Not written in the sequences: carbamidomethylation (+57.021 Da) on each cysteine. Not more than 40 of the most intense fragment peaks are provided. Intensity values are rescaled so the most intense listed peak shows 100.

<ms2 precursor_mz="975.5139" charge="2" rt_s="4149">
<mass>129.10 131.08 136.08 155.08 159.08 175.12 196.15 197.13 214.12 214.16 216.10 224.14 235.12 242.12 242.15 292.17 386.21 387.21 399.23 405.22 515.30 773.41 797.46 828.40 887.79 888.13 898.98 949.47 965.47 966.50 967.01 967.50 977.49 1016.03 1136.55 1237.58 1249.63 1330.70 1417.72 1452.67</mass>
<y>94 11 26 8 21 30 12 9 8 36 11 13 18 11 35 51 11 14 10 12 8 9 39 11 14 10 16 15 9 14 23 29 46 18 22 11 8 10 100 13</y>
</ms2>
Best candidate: QIYKPAISMVNSQEVSR (prob. 90%)
Elemental formula: C84H140N24O27S
Monoisotopic mass: 1949.0040 Da
Precursor mass error: +4.7 ppm
Matched intensity: 52%
Bonds covered: 6 of 16
Stretches of unproven order: Q1-I2, P5-A6, S8-S16
Peak identities:
136.08 imm. Y
175.12 y1
214.16 a2
216.10 internal SQ
224.14 b2-H2O
242.15 b2
292.17 internal YK
387.21 b3-H2O
405.22 b3
515.30 b4-H2O
773.41 y14^2
797.46 b7-NH3
966.50 parent-H2O^2
967.01 parent-NH3^2
1136.55 y10
1249.63 y11
1417.72 y13

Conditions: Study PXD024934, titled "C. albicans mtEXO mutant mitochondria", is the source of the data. Sample organism: Candida albicans. The peptides result from digestion with trypsin. The peptide ions were fragmented by HCD; the mass spectrometer was LTQ Orbitrap Elite.